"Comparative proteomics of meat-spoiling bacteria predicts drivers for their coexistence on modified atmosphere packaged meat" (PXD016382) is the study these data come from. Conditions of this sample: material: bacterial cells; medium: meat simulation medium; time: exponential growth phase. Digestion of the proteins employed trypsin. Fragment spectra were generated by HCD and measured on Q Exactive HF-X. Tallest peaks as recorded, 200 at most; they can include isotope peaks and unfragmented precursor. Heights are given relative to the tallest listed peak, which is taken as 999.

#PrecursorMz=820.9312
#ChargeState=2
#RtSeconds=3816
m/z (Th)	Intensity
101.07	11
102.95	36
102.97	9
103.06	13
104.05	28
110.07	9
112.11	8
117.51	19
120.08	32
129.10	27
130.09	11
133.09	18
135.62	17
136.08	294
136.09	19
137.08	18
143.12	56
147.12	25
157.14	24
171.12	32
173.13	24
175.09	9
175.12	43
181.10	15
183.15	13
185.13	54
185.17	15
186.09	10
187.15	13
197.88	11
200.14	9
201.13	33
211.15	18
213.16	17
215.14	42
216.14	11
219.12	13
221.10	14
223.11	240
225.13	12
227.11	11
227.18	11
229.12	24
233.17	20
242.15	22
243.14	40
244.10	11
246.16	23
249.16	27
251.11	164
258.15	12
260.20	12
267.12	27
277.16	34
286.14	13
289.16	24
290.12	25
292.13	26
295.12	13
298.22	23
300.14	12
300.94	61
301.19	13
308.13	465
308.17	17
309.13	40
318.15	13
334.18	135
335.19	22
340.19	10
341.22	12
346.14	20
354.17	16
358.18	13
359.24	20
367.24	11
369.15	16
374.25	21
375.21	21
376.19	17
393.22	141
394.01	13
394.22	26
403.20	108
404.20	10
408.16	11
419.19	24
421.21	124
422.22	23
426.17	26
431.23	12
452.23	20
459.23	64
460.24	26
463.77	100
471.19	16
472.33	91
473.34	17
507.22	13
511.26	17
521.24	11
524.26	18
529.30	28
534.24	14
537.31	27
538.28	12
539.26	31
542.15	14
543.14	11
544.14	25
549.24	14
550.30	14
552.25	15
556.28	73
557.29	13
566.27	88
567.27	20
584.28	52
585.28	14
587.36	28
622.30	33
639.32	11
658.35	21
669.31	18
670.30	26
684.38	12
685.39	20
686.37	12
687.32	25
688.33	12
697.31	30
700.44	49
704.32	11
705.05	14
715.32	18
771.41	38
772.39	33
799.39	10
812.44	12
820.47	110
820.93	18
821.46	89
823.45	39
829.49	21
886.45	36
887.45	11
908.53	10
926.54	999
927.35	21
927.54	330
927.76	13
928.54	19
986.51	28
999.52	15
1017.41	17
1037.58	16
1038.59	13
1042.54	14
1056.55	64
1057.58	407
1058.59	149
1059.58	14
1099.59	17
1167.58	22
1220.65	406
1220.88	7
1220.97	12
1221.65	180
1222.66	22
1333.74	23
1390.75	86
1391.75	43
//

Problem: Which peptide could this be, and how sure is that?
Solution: SYGLYMPELDLLAR [secure, 99%]

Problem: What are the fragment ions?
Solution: 104.05 [M immonium]; 136.08 [Y immonium]; 137.08 [Y immonium M+1]; 143.12 [GL-CO internal]; 157.14 [LA-CO internal]; 171.12 [GL internal]; 175.12 [y1]; 185.13 [LA internal]; 201.13 [LD-CO internal]; 215.14 [EL-CO internal]; 221.10 [YG internal]; 223.11 [a2]; 225.13 [EL-H2O internal]; 227.11 [PE internal]; 227.18 [LL internal]; 229.12 [LD internal]; 243.14 [EL internal]; 246.16 [y2]; 249.16 [LY-CO internal]; 251.11 [b2]; 267.12 [YM-CO internal]; 277.16 [LY internal]; 290.12 [b3-H2O]; 295.12 [YM internal]; 298.22 [LLA internal]; 308.13 [b3]; 309.13 [b3 M+1]; 334.18 [YGL internal]; 335.19 [YGL internal M+1]; 340.19 [PEL internal]; 359.24 [y3]; 393.22 [a4]; 394.22 [a4 M+1]; 403.20 [b4-H2O]; 404.20 [b4-H2O M+1]; 421.21 [b4]; 422.22 [b4 M+1]; 463.77 [y8 2+]; 472.33 [y4]; 473.34 [y4 M+1]; 529.30 [y9 2+]; 556.28 [a5]; 557.29 [a5 M+1]; 566.27 [b5-H2O]; 567.27 [b5-H2O M+1]; 584.28 [b5]; 585.28 [b5 M+1]; 587.36 [y5]; 697.31 [b6-H2O]; 700.44 [y6]; 715.32 [b6]; 820.93 [precursor 2+]; 829.49 [y7]; 908.53 [y8-H2O]; 926.54 [y8]; 927.54 [y8 M+1]; 928.54 [y8 M+2]; 1057.58 [y9]; 1058.59 [y9 M+1]; 1220.65 [y10]; 1221.65 [y10 M+1]; 1222.66 [y10 M+2]; 1333.74 [y11]; 1390.75 [y12]; 1391.75 [y12 M+1]

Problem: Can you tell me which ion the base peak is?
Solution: m/z 926.54 is identified as y8, representing the last 8 residues (PELDLLAR), charge 1+.